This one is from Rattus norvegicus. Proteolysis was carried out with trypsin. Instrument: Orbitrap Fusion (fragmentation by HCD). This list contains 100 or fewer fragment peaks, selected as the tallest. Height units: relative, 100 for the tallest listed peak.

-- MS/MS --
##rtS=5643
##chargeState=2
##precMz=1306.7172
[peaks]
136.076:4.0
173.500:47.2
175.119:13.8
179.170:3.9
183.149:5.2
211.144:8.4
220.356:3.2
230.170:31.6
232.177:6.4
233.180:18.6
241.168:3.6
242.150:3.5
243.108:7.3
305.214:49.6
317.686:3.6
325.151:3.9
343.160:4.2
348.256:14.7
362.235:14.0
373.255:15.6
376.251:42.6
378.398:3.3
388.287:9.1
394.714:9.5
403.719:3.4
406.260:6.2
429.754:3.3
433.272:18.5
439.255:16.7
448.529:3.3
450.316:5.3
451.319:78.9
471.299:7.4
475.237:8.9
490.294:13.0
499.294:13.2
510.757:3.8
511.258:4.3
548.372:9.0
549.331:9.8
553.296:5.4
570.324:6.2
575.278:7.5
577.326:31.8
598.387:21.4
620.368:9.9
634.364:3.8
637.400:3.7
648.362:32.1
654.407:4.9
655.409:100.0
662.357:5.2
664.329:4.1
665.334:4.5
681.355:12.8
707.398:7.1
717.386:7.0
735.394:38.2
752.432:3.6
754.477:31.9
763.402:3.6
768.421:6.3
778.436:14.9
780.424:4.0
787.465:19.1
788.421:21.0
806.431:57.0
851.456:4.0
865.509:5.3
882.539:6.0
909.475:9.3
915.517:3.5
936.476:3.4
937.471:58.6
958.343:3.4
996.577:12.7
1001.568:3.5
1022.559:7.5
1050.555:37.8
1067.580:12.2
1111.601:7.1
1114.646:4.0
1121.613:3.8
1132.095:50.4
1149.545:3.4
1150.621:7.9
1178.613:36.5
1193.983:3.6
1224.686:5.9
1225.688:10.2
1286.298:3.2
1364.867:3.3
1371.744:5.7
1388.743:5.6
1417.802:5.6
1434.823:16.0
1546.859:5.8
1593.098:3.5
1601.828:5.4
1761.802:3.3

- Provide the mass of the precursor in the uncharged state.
  Computed: 2611.420 Da. Method: (m/z − 1.00728) × 2.

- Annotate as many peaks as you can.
  451.319 -> y1 +K[TMTpro]; 598.387 -> y2 +F; 655.409 -> y3 +G; 754.477 -> y4 +V; 882.539 -> y5 +Q; 996.577 -> y6 +N; 1111.601 -> y7 +D; 1224.686 -> y8 +L; 1434.823 -> y10 +PL; 376.251 -> b1 +[TMTpro]-A; 433.272 -> b2 +G; 490.294 -> b3 +G; 577.326 -> b4 +S; 648.362 -> b5 +A; 735.394 -> b6 +S; 806.431 -> b7 +A; 937.471 -> b8 +M; 1050.555 -> b9 +L; 1178.613 -> b10 +Q; 1388.743 -> b12 +PL; 637.400 -> y3-H2O; 865.509 -> y5-NH3; 1417.802 -> y10-NH3; 717.386 -> b6-H2O; 788.421 -> b7-H2O; 348.256 -> a1; 549.331 -> a4; 620.368 -> a5; 707.398 -> a6; 778.436 -> a7; 909.475 -> a8; 1022.559 -> a9; 1150.621 -> a10; 183.149 -> internal PL-CO; 211.144 -> internal PL; 242.150 -> internal LQ; 243.108 -> internal NQ; 343.160 -> internal LDN; 439.255 -> internal PLLD; 553.296 -> internal PLLDN; 681.355 -> internal PLLDNQ; 305.214 -> intact tag

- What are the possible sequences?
  [TMTpro]-AGGSASAMLQPLLDNQVGFK[TMTpro] (almost certain, 99%)

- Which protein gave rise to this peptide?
  Proteasome subunit beta type-1 (Psmb1, P18421), residues 164 to 183.

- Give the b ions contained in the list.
  b1, b2, b3, b4, b5, b6, b7, b8, b9, b10 and b12.